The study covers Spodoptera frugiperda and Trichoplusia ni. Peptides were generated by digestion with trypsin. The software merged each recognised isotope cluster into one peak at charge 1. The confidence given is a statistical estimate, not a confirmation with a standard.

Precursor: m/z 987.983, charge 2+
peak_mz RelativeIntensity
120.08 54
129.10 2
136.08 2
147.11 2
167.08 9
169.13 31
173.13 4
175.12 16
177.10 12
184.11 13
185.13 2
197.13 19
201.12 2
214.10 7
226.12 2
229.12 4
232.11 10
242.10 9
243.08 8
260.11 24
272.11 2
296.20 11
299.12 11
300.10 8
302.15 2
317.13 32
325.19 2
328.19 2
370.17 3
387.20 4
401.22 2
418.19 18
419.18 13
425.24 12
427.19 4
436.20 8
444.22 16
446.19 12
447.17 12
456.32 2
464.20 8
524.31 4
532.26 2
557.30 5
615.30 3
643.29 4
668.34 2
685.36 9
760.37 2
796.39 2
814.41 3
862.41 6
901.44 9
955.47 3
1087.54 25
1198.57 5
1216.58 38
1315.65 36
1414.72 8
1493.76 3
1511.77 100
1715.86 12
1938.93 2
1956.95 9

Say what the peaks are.
175.12 = y1, 387.20 = y3, 444.22 = y4, 557.30 = y5, 685.36 = y6, 814.41 = y7, 901.44 = y8, 1087.54 = y10, 1216.58 = y11, 1315.65 = y12, 1414.72 = y13, 1511.77 = y14, 1715.86 = y16, 260.11 = b2, 317.13 = b3, 464.20 = b4, 370.17 = y3-NH3, 427.19 = y4-NH3, 668.34 = y6-NH3, 1198.57 = y11-H2O, 1493.76 = y14-H2O, 242.10 = b2-H2O, 243.08 = b2-NH3, 299.12 = b3-H2O, 300.10 = b3-NH3, 446.19 = b4-H2O, 447.17 = b4-NH3, 643.29 = b6-NH3, 232.11 = a2, 436.20 = a4, 169.13 = internal-PV-CO, 197.13 = internal-PV, 201.12 = internal-VE-CO, 229.12 = internal-VE, 296.20 = internal-PVV, 302.15 = internal-GFP, 328.19 = internal-VVE, 401.22 = internal-GFPV, 425.24 = internal-PVVE, 524.31 = internal-PVVEV, 120.08 = Imm-F

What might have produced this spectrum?
QMGFPVVEVSSEQIGPDR, very high

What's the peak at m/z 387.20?
m/z: 387.20 | Ion: y3 | Description: the last 3 residues (PDR), charge 1+

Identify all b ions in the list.
b2, b3 and b4.

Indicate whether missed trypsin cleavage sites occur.
It has none.

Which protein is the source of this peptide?
Aminopeptidase (LOC118272319, A0A9R0DLI3, Spodoptera frugiperda), residues 539 to 556.